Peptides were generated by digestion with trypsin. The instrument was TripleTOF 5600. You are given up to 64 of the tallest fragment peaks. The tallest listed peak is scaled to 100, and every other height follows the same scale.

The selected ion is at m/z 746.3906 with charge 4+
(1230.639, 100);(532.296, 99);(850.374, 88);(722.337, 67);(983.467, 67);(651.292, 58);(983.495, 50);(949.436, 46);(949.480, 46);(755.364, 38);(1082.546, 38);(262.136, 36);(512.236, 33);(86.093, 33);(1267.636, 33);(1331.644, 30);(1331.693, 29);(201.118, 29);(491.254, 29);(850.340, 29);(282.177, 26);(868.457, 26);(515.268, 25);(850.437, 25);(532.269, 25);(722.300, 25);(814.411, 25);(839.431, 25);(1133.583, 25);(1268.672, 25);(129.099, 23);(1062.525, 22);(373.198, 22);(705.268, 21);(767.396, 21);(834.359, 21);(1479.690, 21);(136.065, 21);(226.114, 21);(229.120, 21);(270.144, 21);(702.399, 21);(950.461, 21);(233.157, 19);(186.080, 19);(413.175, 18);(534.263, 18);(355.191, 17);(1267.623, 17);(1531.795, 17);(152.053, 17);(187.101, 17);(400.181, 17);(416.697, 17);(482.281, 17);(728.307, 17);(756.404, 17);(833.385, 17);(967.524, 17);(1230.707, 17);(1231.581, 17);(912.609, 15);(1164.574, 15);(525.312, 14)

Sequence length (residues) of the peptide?
Its length is 28 residues.

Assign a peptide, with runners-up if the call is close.
1) DKPEDAVLDVQGIATVTPAIVQAC[Carbamidomethyl]TQDK - almost certain, 99%

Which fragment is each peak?
226.114 b2-H2O, 262.136 y2, 270.144 int(TPA), 491.254 y4, 512.236 int(PEDAV), 651.292 y5, 722.300 y6, 755.364 b7, 850.374 y7, 850.437 b8-H2O, 868.457 b8, 949.436 y8, 983.467 b9, 1062.525 y9, 1082.546 b10, 1133.583 y10, 1230.639 y11, 1267.623 b12, 1331.644 y12, 1531.795 y14